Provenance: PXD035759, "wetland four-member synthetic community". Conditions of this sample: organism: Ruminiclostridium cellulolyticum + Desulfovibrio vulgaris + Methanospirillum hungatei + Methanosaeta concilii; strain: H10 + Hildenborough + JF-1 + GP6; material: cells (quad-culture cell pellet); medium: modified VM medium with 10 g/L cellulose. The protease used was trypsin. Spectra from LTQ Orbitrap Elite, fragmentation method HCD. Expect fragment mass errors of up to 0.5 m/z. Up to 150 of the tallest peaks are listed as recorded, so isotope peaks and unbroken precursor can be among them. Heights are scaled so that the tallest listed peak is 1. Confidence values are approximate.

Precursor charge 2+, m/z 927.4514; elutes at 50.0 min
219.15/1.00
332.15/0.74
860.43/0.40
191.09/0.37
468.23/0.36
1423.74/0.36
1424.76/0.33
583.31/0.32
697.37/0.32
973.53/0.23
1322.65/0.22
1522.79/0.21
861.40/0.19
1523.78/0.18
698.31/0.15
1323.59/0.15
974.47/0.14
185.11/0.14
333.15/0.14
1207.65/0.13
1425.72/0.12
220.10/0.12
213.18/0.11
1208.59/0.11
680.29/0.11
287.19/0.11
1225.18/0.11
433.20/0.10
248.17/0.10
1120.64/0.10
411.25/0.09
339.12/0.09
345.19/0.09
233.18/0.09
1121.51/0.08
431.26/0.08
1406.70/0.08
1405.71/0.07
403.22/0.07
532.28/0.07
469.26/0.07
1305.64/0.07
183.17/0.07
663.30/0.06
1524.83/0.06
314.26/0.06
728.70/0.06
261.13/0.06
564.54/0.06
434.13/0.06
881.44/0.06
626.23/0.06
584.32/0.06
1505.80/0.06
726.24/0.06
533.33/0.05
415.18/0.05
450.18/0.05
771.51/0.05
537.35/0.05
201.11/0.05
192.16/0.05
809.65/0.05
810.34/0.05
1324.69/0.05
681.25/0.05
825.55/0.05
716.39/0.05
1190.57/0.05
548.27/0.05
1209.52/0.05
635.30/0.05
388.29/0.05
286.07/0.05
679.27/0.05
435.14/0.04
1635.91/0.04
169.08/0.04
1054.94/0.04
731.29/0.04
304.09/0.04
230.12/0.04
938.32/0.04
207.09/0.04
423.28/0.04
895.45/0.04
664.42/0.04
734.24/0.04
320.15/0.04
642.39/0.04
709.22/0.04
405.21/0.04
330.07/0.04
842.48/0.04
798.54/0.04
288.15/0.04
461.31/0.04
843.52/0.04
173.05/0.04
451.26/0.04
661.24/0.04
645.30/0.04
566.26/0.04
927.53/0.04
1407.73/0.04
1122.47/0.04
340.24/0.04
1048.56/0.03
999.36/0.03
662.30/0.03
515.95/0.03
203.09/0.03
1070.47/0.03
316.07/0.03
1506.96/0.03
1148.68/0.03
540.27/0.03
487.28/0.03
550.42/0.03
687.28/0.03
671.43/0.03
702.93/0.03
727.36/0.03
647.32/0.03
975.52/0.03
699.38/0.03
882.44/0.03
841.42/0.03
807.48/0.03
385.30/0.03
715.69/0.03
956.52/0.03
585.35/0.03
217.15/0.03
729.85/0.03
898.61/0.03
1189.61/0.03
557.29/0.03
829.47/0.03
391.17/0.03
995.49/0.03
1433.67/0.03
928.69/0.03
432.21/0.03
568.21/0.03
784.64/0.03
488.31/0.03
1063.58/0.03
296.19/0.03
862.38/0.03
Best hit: AFIVTDSFLYNN[Deamidated]GYTK (99%)
Formula: C87H124N18O27
Precursor mass error: -0.0 ppm
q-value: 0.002
From protein: Aldehyde-alcohol dehydrogenase (Ccel_3198, B8I0G2)
Protein positions: 486-501
Measured neutral mass: 1852.888 Da
Residues the ladder does not order: A1-F2, T15-K16
Fragment matches:
- a2, 191.09
- b2-H2O, 201.11
- b2, 219.15
- y2, 248.17
- b3-H2O, 314.26
- b3, 332.15
- a4, 403.22
- y3, 411.25
- b4, 431.26
- b4+i, 432.21
- y4, 468.23
- y4+i, 469.26
- b5, 532.28
- y5-NH3, 566.26
- y5, 583.31
- y5+i, 584.32
- b6, 647.32
- y6-NH3, 680.29
- y6-NH3+i, 681.25
- y6, 697.37
- y6+i, 698.31
- b7-H2O, 716.39
- y7, 860.43
- y7+i, 861.40
- b8, 881.44
- b8+i, 882.44
- y8-NH3, 956.52
- y8, 973.53
- y8+i, 974.47
- y9, 1120.64
- y9+i, 1121.51
- y10-H2O, 1189.61
- y10-NH3, 1190.57
- y10, 1207.65
- y10+i, 1208.59
- y11-NH3, 1305.64
- y11, 1322.65
- y11+i, 1323.59
- y12-H2O, 1405.71
- y12-NH3, 1406.70
- y12-NH3+i, 1407.73
- y12, 1423.74
- y12+i, 1424.76
- y13, 1522.79
- y13+i, 1523.78
- y14, 1635.91